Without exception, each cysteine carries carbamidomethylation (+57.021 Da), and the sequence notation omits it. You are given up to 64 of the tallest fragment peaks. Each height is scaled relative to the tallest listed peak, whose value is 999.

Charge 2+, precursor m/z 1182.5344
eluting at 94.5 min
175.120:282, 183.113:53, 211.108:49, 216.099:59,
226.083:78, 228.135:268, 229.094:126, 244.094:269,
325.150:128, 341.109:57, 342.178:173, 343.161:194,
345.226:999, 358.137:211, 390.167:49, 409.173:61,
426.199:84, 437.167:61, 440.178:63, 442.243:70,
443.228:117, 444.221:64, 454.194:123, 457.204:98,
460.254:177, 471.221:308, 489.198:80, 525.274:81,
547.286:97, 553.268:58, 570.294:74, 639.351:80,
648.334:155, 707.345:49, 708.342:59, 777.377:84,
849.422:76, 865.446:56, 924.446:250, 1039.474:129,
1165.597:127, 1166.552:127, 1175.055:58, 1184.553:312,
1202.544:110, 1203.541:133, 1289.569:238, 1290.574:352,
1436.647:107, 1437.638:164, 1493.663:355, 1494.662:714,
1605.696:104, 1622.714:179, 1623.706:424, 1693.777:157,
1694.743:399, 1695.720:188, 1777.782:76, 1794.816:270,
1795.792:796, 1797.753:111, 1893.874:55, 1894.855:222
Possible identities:
1) LNNEVTAEGFSYDFETSN[Deamidated]GIR, 0.99
Modified residues: deamidation on N18
Molecular formula: C102H150N26O39
Monoisotopic mass: 2363.0553 Da
Precursor error: -0.5 ppm
Bond coverage: 17 of 20
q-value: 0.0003
Protein match: Putative cuticle protein (BmorCPR15, C0H6K6)
Species: Bombyx mori
Residues whose order the peaks leave open: L1-N2, T6-A7, G19-I20
Fragment annotation:
175.120:282 y1, 183.113:53 none, 211.108:49 b2-NH3, 216.099:59 internal NE-CO,
226.083:78 internal NE-H2O, 228.135:268 b2, 229.094:126 internal NN, 244.094:269 internal NE,
325.150:128 b3-NH3, 341.109:57 none, 342.178:173 b3, 343.161:194 internal NEV,
345.226:999 y3, 358.137:211 internal NNE, 390.167:49 none, 409.173:61 none,
426.199:84 none, 437.167:61 none, 440.178:63 none, 442.243:70 y4-H2O,
443.228:117 y4-NH3, 444.221:64 none, 454.194:123 b4-NH3, 457.204:98 internal NNEV,
460.254:177 y4, 471.221:308 b4, 489.198:80 none, 525.274:81 none,
547.286:97 y5, 553.268:58 b5-NH3, 570.294:74 b5, 639.351:80 none,
648.334:155 y6, 707.345:49 none, 708.342:59 none, 777.377:84 y7,
849.422:76 none, 865.446:56 none, 924.446:250 y8, 1039.474:129 y9,
1165.597:127 none, 1166.552:127 none, 1175.055:58 none, 1184.553:312 none,
1202.544:110 y10, 1203.541:133 y10 isotope, 1289.569:238 y11, 1290.574:352 y11 isotope,
1436.647:107 y12, 1437.638:164 y12 isotope, 1493.663:355 y13, 1494.662:714 none,
1605.696:104 none, 1622.714:179 y14, 1623.706:424 none, 1693.777:157 none,
1694.743:399 none, 1695.720:188 none, 1777.782:76 y16-NH3, 1794.816:270 none,
1795.792:796 none, 1797.753:111 none, 1893.874:55 y17, 1894.855:222 none

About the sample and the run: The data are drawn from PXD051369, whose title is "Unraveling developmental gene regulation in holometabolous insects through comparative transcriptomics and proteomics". Origin (species): Bombyx mori. Experimental condition: material: whole animal; time: pupa, day 3 post-pupation; stage: pupa. The proteins underwent trypsin digestion. Tandem mass spectra were obtained on Orbitrap Exploris 480 by means of HCD fragmentation.